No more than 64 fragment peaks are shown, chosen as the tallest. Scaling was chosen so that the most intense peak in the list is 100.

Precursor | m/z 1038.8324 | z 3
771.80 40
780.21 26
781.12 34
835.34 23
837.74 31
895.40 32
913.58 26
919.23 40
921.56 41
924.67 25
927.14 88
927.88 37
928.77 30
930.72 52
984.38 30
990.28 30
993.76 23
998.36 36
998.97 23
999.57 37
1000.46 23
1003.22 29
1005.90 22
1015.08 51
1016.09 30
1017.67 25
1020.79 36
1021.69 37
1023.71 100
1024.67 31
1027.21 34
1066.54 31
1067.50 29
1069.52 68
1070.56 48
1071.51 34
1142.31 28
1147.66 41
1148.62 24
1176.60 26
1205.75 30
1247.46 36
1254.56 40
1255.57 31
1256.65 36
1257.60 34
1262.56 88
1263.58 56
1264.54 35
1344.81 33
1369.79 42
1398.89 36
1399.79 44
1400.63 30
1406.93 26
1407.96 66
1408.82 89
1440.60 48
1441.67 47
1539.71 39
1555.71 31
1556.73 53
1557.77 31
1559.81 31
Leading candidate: GPIENLSDHLADPTVN(deam)NAWAYATNFTPGK
Confidence: 0.50
Other candidates: GPIENLSDHLADPTVNN(deam)AWAYATNFTPGK, 0.35
Neutral mass: 3113.475 Da
What each peak is (top candidate):
mz,ion
835.34,y8
998.36,y9
1069.52,y10
1440.60,y13
1555.71,y14
927.14,y17²⁺
984.38,y18²⁺
1147.66,b11
1262.56,b12
1559.81,b15
780.21,b15²⁺
837.74,b16²⁺
895.40,b17²⁺
930.72,b18²⁺
1023.71,b19²⁺
1407.96,b26²⁺
1070.56,y10 13C
1148.62,b11 13C
1263.58,b12 13C
1441.67,y13 13C

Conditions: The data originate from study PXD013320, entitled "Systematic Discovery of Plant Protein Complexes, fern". Source species: Ceratopteris richardii. Sample details: run type: fraction series; material: frond extract; extract: native extract, size exclusion chromatography. The protease used was trypsin. Measured on Orbitrap Fusion. Fragment masses are of low resolution, good to about 0.5 m/z.